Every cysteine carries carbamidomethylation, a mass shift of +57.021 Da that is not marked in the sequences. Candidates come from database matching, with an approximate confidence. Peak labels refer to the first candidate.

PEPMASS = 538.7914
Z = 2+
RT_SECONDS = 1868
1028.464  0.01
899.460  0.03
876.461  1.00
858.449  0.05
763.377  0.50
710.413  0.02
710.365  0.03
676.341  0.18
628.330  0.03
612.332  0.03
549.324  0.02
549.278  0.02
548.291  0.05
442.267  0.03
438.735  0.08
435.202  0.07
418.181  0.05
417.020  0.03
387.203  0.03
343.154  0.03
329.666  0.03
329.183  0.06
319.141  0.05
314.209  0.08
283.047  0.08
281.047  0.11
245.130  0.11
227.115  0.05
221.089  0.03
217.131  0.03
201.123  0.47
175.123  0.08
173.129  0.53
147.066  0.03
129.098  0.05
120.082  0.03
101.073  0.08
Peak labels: 435.202: y3+; 548.291: y4+; 676.341: y5+; 763.377: y6+; 876.461: y7+; 438.735: y7++; 201.123: b2+; 314.209: b3+; 418.181: y3-NH3+; 329.666: y5-H2O++; 858.449: y7-H2O+; 173.129: a2+; 245.130: internal LM; 329.183: internal LSQ; 442.267: internal LSQL
Rank 1: TVLSQLMER
Probability correct: 99%
Alternatives: nothing close
Formula: C45H81N13O15S; Backbone bonds with an ion: 5 of 8; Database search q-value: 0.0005; Observed mass: 1075.568 Da

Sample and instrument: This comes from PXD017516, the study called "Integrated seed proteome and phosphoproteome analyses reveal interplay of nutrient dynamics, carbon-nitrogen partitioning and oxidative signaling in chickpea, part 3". Species of origin: Cicer arietinum. Conditions of this sample: material: seed; extract: TiO2 phosphopeptide enrichment. The peptides result from digestion with trypsin. Run on TripleTOF 6600.